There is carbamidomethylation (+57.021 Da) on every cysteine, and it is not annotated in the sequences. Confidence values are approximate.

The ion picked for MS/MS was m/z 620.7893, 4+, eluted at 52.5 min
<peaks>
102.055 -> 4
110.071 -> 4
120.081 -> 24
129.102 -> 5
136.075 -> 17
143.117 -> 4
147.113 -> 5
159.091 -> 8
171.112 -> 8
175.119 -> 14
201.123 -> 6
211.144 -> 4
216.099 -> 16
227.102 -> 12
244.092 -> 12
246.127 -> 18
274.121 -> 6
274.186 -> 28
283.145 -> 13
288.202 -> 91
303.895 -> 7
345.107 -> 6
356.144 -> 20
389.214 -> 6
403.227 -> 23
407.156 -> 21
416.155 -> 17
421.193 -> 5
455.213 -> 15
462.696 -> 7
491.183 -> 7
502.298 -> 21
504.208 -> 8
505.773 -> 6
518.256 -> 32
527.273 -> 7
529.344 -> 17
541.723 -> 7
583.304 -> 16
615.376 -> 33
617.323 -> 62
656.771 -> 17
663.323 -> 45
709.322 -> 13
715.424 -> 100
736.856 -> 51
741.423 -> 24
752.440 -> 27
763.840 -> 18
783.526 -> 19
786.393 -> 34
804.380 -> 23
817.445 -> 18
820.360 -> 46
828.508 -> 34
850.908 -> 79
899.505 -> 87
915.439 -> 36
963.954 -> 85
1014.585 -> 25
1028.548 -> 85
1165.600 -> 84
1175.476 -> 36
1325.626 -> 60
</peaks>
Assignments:
y_1 +R 175.12
y_2 +L 288.20
y_3 +D 403.23
y_4 +V 502.30
y_5 +L 615.38
y_6 +H 752.44
y_7 +F 899.51
y_8 +E 1028.55
y_9 +H 1165.60
y_9++ 583.30
y_9+++ 389.21
y_10 +C 1325.63
y_10++ 663.32
y_11++ +F 736.86
y_12++ +V 786.39
y_13++ +E 850.91
y_14++ +E 915.44
y_15++ +P 963.95
b_2 +NE 244.09
b_3 +Y 407.16
y_8-H2O++ 505.77
a_2 216.10
int. PE 227.10
int. PEE 356.14
int. PEEV 455.21
imm(E) 102.06
imm(H) 110.07
imm(F) 120.08
imm(Y) 136.08
Candidate sequences:
1) NEYFPEEVFCHEFHLVDLR, 0.99
Formula: C114H158N28O33S | Calculated monoisotopic mass: 2479.1267 Da | Cleavages seen: 17 of 18 | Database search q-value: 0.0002 | Source protein: NAD-dependent epimerase/dehydratase domain-containing protein (PPAR00522_LOCUS17424, A0A7S0VEM3) | Stretches of unproven order: N1-E2

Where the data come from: Sample organism: Polytomella sp. SAG 198.80. Protein cleavage by trypsin. The mass spectrometer was Q Exactive HF.